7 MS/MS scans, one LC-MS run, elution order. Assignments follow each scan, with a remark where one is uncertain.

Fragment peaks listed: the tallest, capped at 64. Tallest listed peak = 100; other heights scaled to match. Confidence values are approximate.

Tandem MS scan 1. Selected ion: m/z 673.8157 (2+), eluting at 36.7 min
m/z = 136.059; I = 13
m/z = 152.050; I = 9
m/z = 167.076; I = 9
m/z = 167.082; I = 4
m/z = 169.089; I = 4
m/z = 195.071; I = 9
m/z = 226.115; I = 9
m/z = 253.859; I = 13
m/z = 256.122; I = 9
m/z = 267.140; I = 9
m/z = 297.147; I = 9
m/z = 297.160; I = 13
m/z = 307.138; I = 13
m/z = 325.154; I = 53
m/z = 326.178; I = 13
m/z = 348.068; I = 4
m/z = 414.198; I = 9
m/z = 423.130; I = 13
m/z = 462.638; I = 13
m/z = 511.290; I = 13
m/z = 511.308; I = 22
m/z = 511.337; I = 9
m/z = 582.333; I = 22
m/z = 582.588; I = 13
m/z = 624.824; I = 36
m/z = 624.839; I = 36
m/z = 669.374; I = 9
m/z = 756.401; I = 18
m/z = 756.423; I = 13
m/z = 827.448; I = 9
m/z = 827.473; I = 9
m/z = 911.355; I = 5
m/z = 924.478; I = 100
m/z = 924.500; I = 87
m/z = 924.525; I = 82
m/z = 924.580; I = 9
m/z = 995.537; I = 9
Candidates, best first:
* SS(ph)PAPASSAPAPAR (confidence 0.55)
* S(ph)SPAPASSAPAPAR (confidence 0.45)
Peaks accounted for (first sequence): [(511.290, "y5"), (582.333, "y6"), (669.374, "y7"), (756.401, "y8"), (827.448, "y9"), (924.500, "y10"), (995.537, "y11"), (423.130, "b4"), (326.178, "y3-NH3"), (325.154, "b4-H3PO4"), (624.824, "precursor-H3PO4++")]

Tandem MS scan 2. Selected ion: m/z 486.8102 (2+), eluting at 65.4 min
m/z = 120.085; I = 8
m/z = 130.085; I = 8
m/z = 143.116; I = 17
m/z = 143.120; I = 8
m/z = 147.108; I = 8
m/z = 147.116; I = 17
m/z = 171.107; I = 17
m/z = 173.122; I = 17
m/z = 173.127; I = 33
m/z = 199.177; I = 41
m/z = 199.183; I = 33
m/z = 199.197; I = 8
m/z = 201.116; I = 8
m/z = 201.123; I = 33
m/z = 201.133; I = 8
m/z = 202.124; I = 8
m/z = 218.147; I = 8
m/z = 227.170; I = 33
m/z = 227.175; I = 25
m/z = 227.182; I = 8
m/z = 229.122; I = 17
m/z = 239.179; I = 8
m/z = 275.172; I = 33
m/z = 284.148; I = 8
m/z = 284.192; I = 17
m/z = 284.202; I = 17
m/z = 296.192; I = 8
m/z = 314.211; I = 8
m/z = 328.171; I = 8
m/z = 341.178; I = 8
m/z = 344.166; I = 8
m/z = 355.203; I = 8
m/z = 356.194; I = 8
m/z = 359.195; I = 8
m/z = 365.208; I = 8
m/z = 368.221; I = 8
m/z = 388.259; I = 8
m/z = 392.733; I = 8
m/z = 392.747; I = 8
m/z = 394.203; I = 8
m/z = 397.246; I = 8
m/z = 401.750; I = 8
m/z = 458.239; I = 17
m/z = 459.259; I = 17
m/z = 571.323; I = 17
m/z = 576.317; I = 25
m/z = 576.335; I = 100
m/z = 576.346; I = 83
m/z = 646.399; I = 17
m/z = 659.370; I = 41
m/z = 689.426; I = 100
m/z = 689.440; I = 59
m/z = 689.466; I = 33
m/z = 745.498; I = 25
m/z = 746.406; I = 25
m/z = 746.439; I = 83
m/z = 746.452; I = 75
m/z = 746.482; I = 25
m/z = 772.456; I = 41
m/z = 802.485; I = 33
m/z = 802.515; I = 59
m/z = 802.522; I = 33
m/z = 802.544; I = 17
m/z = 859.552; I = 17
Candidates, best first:
* GIILTSIGAK (confidence 0.99)
Mods: none; Mass error: +4.4 ppm; Residues whose order the peaks leave open: G1-I2, T5-S6, A9-K10
Peaks accounted for: [(218.147, "y2"), (275.172, "y3"), (388.259, "y4"), (576.335, "y6"), (689.426, "y7"), (802.515, "y8"), (401.750, "y8++"), (284.192, "b3"), (130.085, "y1-NH3"), (201.123, "y2-NH3"), (392.747, "y8-H2O++"), (143.116, "a2"), (359.195, "int. TSIG")]

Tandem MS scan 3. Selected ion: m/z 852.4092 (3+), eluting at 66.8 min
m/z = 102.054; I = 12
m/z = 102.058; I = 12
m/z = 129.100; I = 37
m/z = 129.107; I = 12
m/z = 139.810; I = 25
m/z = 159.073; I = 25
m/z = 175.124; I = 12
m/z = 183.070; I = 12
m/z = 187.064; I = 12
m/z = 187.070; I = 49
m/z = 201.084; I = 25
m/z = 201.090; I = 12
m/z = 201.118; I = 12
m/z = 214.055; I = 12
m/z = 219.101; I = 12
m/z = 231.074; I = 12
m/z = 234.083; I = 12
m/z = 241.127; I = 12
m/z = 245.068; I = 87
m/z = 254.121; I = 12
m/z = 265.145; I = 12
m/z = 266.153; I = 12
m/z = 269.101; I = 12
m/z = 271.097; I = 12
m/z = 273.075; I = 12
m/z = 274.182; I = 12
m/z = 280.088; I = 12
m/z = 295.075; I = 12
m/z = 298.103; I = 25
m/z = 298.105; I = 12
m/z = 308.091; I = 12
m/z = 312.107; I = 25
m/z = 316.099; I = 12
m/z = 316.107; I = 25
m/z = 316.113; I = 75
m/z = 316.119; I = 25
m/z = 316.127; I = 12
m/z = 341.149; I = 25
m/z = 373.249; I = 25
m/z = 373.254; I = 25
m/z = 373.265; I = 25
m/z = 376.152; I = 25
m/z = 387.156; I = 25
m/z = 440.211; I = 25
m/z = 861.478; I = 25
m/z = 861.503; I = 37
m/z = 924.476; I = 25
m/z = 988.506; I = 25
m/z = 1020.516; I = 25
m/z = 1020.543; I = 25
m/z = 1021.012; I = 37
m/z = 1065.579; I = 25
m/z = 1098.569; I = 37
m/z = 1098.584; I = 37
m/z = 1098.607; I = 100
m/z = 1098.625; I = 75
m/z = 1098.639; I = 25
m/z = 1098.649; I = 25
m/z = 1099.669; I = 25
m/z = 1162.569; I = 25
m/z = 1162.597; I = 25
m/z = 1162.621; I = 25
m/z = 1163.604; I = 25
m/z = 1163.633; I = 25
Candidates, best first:
* ADEAEGADIMM(diox)VKPGM(ox)PYLDVVR (confidence 0.35)
* something unlisted (confidence 0.65)
Peaks accounted for: [(373.254, "y3"), (861.478, "y7"), (1162.597, "y10"), (1020.516, "y18++"), (187.070, "b2"), (316.113, "b3"), (387.156, "b4"), (988.506, "y18-CH4SO++"), (298.103, "b3-H2O"), (159.073, "a2"), (102.054, "imm E"), (1021.012, "y18++ 13C"), (1163.604, "y10 13C")]

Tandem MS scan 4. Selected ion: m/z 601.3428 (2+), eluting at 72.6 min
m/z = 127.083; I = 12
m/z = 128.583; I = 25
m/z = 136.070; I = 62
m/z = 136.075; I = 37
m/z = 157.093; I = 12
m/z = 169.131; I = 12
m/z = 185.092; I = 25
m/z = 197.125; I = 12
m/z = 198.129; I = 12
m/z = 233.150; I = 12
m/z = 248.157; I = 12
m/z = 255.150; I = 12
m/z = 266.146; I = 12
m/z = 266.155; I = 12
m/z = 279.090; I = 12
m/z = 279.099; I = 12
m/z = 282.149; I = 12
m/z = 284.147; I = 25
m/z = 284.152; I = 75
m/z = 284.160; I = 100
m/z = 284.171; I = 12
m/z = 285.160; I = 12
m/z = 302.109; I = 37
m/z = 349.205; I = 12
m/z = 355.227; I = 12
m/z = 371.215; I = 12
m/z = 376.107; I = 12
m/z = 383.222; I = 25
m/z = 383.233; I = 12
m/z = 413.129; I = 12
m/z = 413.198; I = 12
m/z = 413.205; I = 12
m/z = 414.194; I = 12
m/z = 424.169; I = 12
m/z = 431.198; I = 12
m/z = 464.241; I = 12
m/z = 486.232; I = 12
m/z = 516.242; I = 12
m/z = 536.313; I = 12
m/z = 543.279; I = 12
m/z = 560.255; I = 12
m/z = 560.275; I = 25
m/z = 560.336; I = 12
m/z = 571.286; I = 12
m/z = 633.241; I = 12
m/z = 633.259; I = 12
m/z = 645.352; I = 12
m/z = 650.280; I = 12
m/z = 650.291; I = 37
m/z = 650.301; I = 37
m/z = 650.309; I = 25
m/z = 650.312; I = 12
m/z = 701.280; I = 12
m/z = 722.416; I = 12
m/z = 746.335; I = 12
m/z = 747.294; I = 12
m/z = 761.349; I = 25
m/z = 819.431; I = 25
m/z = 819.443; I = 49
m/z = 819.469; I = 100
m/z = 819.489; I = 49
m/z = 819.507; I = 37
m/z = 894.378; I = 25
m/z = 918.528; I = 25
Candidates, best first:
* SPVVPSVEFIK (confidence 0.95)
Mods: none; Mass error: -3.6 ppm; Residues whose order the peaks leave open: S1-P2, S6-V7, E8-K11
Peaks accounted for: [(536.313, "y4"), (722.416, "y6"), (819.469, "y7"), (918.528, "y8"), (185.092, "b2"), (284.160, "b3"), (383.233, "b4"), (266.155, "b3-H2O"), (413.205, "int. PSVE"), (560.275, "int. PSVEF")]

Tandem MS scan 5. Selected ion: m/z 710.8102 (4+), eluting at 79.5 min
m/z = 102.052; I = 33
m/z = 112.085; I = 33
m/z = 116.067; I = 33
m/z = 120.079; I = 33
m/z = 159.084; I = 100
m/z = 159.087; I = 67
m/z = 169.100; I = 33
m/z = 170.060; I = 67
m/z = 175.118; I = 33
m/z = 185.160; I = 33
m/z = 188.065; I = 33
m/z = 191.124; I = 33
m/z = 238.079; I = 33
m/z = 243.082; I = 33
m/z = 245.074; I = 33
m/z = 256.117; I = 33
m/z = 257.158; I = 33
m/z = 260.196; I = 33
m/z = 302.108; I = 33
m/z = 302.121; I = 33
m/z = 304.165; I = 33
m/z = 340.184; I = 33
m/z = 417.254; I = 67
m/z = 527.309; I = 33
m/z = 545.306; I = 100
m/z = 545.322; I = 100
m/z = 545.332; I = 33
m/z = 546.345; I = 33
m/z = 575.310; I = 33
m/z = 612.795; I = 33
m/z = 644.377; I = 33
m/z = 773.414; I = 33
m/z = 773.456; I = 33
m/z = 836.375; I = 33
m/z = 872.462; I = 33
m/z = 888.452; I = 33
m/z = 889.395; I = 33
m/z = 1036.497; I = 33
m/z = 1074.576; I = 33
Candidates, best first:
* VGVM(ox)GGEDKFFGGDS(ph)GEWDEVQLER with an M+1 precursor (confidence 0.85)
* something unlisted (confidence 0.15)
Mods: oxidation on M4 and phosphorylation on S15; Source protein: Rhodanese domain-containing protein (CHLRE_09g416850v5, A0A2K3DG19); Residues whose order the peaks leave open: V1-K9, F11-W18, Q22-L23
Peaks accounted for: [(175.118, "y1"), (304.165, "y2"), (545.306, "y4"), (644.377, "y5"), (773.414, "y6"), (888.452, "y7"), (889.395, "b9"), (1036.497, "b10"), (120.079, "imm F")]

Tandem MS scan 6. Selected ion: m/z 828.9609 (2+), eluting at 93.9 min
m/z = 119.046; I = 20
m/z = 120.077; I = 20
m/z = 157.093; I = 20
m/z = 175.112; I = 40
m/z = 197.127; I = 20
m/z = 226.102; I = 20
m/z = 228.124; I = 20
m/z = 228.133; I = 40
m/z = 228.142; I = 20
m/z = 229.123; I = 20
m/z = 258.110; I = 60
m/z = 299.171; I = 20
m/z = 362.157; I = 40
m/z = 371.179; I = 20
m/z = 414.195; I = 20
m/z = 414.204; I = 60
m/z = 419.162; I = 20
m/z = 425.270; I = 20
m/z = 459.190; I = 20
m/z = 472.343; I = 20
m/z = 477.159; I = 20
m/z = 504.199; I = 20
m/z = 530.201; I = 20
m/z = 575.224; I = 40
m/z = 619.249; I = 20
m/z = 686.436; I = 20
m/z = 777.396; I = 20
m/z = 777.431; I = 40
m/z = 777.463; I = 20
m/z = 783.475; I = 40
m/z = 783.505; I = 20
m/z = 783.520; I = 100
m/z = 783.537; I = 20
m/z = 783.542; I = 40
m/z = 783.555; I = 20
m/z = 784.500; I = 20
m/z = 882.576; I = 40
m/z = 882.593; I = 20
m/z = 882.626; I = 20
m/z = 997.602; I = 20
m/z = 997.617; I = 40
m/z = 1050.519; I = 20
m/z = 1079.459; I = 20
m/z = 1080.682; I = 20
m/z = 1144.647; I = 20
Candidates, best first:
* (carb)-LAADVM(ox)DVPTLIIAR (confidence 0.35)
* something unlisted (confidence 0.65)
Peaks accounted for: [(783.505, "y7"), (882.576, "y8"), (997.602, "y9"), (1144.647, "y10"), (228.133, "b2"), (299.171, "b3"), (414.195, "b4")]

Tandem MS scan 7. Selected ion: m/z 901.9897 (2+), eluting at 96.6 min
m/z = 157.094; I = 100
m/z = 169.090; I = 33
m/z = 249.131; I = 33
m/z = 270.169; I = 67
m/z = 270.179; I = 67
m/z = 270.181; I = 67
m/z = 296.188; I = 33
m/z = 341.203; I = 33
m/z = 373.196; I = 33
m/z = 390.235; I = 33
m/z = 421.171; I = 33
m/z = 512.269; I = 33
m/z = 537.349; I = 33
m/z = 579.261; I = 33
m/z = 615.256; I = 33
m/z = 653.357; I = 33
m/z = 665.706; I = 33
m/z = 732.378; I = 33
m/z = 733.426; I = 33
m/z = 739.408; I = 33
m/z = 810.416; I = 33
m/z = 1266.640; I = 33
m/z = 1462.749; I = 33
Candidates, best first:
* (carb)-IIAPVVDEIAGEYKDK (confidence 0.35)
* something unlisted (confidence 0.65)
Peaks accounted for: [(390.235, "y3"), (1266.640, "y11"), (1462.749, "y13"), (157.094, "b1"), (270.181, "b2"), (537.349, "b5"), (733.426, "b7-H2O"), (421.171, "int. AGEY")]

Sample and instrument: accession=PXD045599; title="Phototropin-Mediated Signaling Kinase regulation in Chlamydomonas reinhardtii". The sample was taken from Chlamydomonas reinhardtii. Cell lysis, methanol-chloroform precipitation, trypsin digestion, C18 cleanup, Fe-IMAC phosphopeptide enrichment, nanoUPLC C18 separation, TripleTOF 5600, label-free. Proteolytic enzyme: trypsin. Mass spectrometer: TripleTOF 5600.